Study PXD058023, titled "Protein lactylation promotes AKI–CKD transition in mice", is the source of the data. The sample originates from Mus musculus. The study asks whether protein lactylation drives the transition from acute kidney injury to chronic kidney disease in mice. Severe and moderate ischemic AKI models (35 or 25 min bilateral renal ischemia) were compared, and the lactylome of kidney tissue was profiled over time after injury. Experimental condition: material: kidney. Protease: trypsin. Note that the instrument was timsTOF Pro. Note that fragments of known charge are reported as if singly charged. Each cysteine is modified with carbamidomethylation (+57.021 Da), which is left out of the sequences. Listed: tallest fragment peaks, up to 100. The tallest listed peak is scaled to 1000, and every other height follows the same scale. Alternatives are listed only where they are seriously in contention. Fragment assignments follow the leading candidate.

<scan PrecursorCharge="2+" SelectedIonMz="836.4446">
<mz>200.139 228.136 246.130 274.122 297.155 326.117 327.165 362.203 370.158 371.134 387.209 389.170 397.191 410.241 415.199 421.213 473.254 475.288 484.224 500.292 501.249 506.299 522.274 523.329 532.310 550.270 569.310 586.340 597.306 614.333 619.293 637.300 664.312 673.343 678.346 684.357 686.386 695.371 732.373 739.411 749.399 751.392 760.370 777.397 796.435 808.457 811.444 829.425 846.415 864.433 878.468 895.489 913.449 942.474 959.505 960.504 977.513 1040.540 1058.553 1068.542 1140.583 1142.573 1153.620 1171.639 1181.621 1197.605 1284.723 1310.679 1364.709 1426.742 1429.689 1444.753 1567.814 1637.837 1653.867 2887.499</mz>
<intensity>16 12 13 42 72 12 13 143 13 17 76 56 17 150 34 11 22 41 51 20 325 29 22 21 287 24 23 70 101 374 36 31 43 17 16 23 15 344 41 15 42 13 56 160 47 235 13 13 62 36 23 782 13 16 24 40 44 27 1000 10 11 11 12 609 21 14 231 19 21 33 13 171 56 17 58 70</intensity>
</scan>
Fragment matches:
362.203: y3
475.288: y4
532.310: y5
695.371: y6
808.457: y7
895.489: y8
1058.553: y9
1171.639: y10
1284.723: y11
1444.753: y12
228.136: b2
501.249: b4
614.333: b5
777.397: b6
864.433: b7
977.513: b8
1140.583: b9
1197.605: b10
1310.679: b11
678.346: y6-NH3
878.468: y8-NH3
1040.540: y9-H2O
1153.620: y10-H2O
1426.742: y12-H2O
370.158: b3-H2O
484.224: b4-NH3
597.306: b5-NH3
760.370: b6-NH3
846.415: b7-H2O
959.505: b8-H2O
200.139: a2
473.254: a4
586.340: a5
749.399: a6
274.122: internal LC
387.209: internal LCL
500.292: internal LCLL
550.270: internal CLLY
Likeliest peptide: NLCLLYSLYGISQK
Confidence: 99%
Mods: only the fixed ones; Chemical formula: C76H122N18O22S; Precursor error: +2.7 ppm; Share of listed intensity explained: 83%; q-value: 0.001; Order taken from the database: N1-L2, S12-K14